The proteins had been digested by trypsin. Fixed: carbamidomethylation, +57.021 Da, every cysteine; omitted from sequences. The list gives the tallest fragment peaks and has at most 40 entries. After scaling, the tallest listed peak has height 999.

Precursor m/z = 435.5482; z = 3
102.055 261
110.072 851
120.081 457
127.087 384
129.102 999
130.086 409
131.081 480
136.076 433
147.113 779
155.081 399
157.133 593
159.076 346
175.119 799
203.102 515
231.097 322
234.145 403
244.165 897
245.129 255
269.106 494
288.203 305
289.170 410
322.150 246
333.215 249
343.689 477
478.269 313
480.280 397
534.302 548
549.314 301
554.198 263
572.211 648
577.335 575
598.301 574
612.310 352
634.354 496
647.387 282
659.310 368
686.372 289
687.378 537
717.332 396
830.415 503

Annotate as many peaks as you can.
ion	m/z
y1 +K	147.11
y2 +S	234.15
y3 +V	333.22
y4 +F	480.28
y5 +P	577.34
y5(2+)	289.17
y6 +G	634.35
b2 +MH	269.11
b5 +SSE	572.21
y1-H2O	129.10
y1-NH3	130.09
b5-H2O	554.20
imm(E)	102.06
imm(H)	110.07
imm(F)	120.08

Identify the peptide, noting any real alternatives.
MHSSEVGPFVSK (confidence 99%)

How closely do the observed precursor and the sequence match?
A theoretical m/z of 435.5483 puts the error at -0.2 ppm.